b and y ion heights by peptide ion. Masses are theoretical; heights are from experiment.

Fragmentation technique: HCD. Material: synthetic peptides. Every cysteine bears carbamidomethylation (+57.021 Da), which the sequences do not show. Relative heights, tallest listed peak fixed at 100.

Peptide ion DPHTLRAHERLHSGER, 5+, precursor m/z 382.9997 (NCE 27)
175.12:26% = y1
213.09:7% = b2
224.61:37% = y4 2+
285.49:2% = y7 3+
293.14:2% = y5 2+
304.16:28% = y2
349.68:2% = y6 2+
350.15:4% = b3
361.18:93% = y3
397.87:4% = y10 3+
427.73:4% = y7 2+
448.22:59% = y4
449.90:4% = y11 3+
487.60:24% = y12 3+
488.59:7% = b12 3+
492.25:11% = y8 2+
521.28:100% = y13 3+
560.78:2% = y9 2+
566.97:28% = y14 3+
596.30:7% = y10 2+
698.36:2% = y6

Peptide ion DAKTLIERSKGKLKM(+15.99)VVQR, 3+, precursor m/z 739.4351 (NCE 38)
175.12:100% = y1
187.07:16% = b2
303.18:12% = y2
315.17:20% = b3
388.73:12% = y6 2+
402.25:22% = y3
416.21:39% = b4
501.31:35% = y4
529.30:10% = b5
537.83:4% = y9 2+
571.83:6% = b10 2+
642.38:4% = b6
648.35:22% = y5
664.39:10% = b12 2+
720.93:8% = b13 2+
723.44:14% = y12 2+
776.44:16% = y6
784.98:6% = b14 2+
787.96:10% = y13 2+
844.50:16% = y14 2+
889.53:18% = y7
901.05:20% = y15 2+
927.53:4% = b8
951.57:45% = y16 2+
1015.62:6% = y17 2+
1074.65:4% = y9
1142.65:6% = b10

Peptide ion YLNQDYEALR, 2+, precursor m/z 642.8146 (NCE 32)
175.12:18% = y1
277.15:30% = b2
288.20:7% = y2
359.24:22% = y3
391.20:8% = b3
447.72:2% = y7 2+
488.28:20% = y4
504.74:3% = y8 2+
519.26:1% = b4
651.35:50% = y5
766.37:52% = y6
894.43:34% = y7
1008.47:100% = y8
1121.56:10% = y9

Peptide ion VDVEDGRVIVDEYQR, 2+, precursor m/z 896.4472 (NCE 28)
595.28:30% = y4
617.83:60% = y10 2+
789.40:100% = y13 2+
1197.61:20% = b11

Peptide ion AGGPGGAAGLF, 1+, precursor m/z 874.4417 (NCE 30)
166.09:3% = y1
186.09:2% = b3
279.17:5% = y2
283.14:42% = b4
336.19:3% = y3
340.16:35% = b5
397.18:64% = b6
407.23:3% = y4
468.22:100% = b7
478.27:3% = y5
539.26:46% = b8
592.31:1% = y7
596.28:27% = b9
689.36:34% = y8
709.36:30% = b10
746.38:19% = y9
803.40:3% = y10

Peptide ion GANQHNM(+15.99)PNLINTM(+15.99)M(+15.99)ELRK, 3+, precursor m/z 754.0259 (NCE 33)
129.07:8% = b2
147.11:25% = y1
243.11:28% = b3
303.21:16% = y2
385.16:9% = b7 2+
416.30:11% = y3
490.70:81% = b9 2+
508.23:27% = b5
527.75:25% = y8 2+
547.25:100% = b10 2+
584.30:9% = y9 2+
622.27:42% = b6
692.38:27% = y5
746.39:38% = y12 2+
769.30:92% = b7
839.41:11% = y6
940.46:11% = y7
945.46:11% = y15 2+
980.40:34% = b9
1054.50:95% = y8
1066.51:62% = y17 2+
1093.48:48% = b10
1167.59:16% = y9
1206.57:16% = b11

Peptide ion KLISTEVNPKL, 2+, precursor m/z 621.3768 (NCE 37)
242.19:24% = b2
260.20:35% = y2
355.27:32% = b3
357.25:100% = y3
442.30:8% = b4
471.29:35% = y4
543.35:8% = b5
570.36:16% = y5
672.39:24% = b6
699.40:8% = y6
771.46:32% = b7
800.45:16% = y7
885.50:32% = b8
887.48:70% = y8
982.56:8% = b9
1000.57:68% = y9
1113.65:24% = y10

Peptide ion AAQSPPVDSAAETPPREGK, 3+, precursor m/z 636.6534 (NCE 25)
143.08:7% = b2
271.14:9% = b3
358.17:11% = b4
571.79:2% = y11 2+
629.31:3% = y12 2+
683.38:6% = y6
727.37:14% = y14 2+
775.89:100% = y15 2+
784.43:3% = y7
819.41:68% = y16 2+
883.44:7% = y17 2+
913.47:2% = y8
1142.58:1% = y11

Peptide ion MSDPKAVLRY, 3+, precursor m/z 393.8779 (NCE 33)
219.08:5% = b2
334.11:10% = b3
338.18:3% = y2
375.24:17% = y6 2+
423.76:72% = y7 2+
451.27:14% = y3
524.79:6% = y9 2+
550.33:23% = y4
621.37:100% = y5
749.47:30% = y6
846.52:5% = y7

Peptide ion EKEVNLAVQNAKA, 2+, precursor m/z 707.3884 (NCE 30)
218.15:51% = y2
258.14:27% = b2
289.19:14% = y3
387.19:53% = b3
403.23:33% = y4
442.25:12% = b8 2+
486.26:29% = b4
531.29:45% = y5
598.82:9% = b11 2+
600.30:6% = b5
630.36:36% = y6
642.87:30% = y12 2+
662.86:8% = b12 2+
701.39:90% = y7
713.38:19% = b6
784.42:12% = b7
814.48:38% = y8
883.49:17% = b8
928.52:100% = y9
1011.55:14% = b9
1027.59:55% = y10
1156.63:59% = y11
1196.63:23% = b11

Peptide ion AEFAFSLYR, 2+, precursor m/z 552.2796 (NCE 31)
175.12:8% = y1
201.09:71% = b2
338.18:10% = y2
343.19:5% = y5 2+
348.16:32% = b3
419.19:8% = b4
451.27:11% = y3
452.24:3% = y7 2+
538.30:51% = y4
685.37:100% = y5
756.40:76% = y6
903.47:87% = y7
1032.51:2% = y8